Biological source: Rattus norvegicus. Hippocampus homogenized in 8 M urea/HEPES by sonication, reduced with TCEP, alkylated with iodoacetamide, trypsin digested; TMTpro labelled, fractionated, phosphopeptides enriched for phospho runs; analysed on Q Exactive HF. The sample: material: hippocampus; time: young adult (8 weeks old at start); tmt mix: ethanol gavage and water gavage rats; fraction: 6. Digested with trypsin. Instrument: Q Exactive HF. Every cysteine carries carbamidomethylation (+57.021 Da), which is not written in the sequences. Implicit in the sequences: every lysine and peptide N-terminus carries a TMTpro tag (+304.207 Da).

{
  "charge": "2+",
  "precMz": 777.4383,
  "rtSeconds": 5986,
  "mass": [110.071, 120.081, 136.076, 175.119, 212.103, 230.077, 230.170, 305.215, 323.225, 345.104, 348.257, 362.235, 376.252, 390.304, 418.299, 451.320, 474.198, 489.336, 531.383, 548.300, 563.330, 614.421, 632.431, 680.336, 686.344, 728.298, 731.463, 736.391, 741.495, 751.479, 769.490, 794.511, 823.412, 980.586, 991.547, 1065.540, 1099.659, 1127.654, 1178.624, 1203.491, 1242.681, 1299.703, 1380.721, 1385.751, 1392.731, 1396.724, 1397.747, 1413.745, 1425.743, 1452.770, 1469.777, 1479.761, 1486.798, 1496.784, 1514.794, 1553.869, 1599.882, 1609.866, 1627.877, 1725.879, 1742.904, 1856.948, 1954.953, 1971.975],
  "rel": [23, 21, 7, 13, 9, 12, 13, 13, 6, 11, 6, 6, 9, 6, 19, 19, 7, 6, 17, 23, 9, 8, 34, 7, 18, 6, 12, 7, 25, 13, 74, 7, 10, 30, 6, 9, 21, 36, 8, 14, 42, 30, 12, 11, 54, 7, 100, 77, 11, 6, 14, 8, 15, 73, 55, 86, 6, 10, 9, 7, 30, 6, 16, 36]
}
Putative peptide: AILEMEQFIR, 0.90
Mods: only the fixed ones | Elemental formula: C64[13C]7H117N15[15N]2O19S | Monoisotopic mass: 1552.8608 Da | Precursor error: +0.8 ppm | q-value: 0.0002 | Protein's organism: Rattus norvegicus | Observed mass: 1552.862 Da
Fragment ions: precursor (1553.869); immonium F (120.081); tag ion (305.215); y1 (175.119); b4 (731.463); y6 (823.412); b1 (376.252); y4 (563.330); y8 (1065.540); y9 (1178.624); b6 (991.547); a1 (348.257); b2 (489.336)